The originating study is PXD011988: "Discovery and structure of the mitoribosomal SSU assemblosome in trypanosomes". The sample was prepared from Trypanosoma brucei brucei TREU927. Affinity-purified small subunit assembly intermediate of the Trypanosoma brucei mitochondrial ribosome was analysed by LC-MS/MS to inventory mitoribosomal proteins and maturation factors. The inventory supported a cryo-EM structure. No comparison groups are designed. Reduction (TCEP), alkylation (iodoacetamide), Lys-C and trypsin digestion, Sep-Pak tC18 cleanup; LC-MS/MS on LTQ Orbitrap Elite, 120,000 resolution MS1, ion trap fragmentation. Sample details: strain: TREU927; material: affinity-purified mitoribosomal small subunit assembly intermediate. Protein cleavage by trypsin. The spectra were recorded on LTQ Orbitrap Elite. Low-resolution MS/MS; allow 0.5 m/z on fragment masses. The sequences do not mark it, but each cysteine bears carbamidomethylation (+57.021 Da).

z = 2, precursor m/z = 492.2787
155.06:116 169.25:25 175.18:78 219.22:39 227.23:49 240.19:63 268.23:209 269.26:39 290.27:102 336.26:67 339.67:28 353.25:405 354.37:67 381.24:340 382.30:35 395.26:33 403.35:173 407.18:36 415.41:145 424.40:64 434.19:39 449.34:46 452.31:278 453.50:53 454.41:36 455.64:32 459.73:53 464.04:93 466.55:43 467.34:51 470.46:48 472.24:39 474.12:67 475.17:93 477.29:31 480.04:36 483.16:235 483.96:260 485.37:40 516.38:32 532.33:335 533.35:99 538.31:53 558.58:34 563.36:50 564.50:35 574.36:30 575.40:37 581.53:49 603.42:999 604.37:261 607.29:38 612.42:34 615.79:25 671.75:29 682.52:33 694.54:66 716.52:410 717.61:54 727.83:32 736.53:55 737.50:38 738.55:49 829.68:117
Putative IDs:
#1 GPLLAELDR - 0.99
Formula: C43H74N12O14 | Error: -1.9 ppm | Cleavages seen: 8 of 8 | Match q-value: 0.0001 | Source protein: Uncharacterized protein (Tb10.389.0290, Q388T0) | Residues: 41-49 | Organism: Trypanosoma brucei | Order taken from the database: none
What each peak is: {"603.42": "y5", "716.52": "y6", "381.24": "b4", "532.33": "y4", "452.31": "b5", "604.37": "y5 M+1", "483.16": "parent-H2O++", "268.23": "b3", "403.35": "y3", "415.41": "y7++", "829.68": "y7", "155.06": "b2", "290.27": "y2", "533.35": "y4 M+1", "464.04": "y8++", "175.18": "y1", "694.54": "b7", "424.40": "a5", "240.19": "a3", "717.61": "y6 M+1", "453.50": "b5 M+1", "563.36": "b6-H2O", "581.53": "b6", "382.30": "b4 M+1"}